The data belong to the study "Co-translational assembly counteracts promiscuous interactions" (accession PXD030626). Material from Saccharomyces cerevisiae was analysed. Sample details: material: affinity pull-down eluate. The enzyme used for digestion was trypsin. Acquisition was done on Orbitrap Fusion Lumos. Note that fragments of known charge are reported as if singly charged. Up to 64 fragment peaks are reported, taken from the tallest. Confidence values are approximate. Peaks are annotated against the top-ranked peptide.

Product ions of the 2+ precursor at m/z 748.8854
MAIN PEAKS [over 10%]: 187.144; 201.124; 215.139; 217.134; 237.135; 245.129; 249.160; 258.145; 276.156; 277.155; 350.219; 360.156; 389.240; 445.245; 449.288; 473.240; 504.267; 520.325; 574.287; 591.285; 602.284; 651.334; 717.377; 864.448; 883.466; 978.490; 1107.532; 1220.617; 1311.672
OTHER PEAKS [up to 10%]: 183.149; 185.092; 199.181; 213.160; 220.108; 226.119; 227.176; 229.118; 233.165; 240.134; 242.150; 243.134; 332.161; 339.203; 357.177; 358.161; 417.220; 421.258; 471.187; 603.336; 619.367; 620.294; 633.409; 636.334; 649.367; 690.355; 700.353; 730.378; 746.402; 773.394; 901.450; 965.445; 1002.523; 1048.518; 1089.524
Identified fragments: 276.156 y2+ | 389.240 y3+ | 504.267 y4+ | 603.336 y5+ | 717.377 y6+ | 864.448 y7+ | 978.490 y8+ | 1107.532 y9+ | 1220.617 y10+ | 277.155 b2+ | 258.145 y2-H2O+ | 700.353 y6-NH3+ | 1089.524 y9-H2O+ | 249.160 a2+ | 357.177 int(LEN) | 358.161 int(DLE)
First choice: YLLENFNVDLEK
Posterior probability: 99%
Competing matches: n/a
Molecular formula: C69H105N15O22
Monoisotopic mass: 1495.7559 Da
Precursor mass error: +0.3 ppm
Matched intensity: 35%
Cleavages seen: 9 of 11
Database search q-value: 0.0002
Protein match: Saccharolysin (PRD1, P25375)
Location: 366-377
Precursor neutral mass: 1495.756 Da
Order not fixed by the main ion series: Y1-L2, E11-K12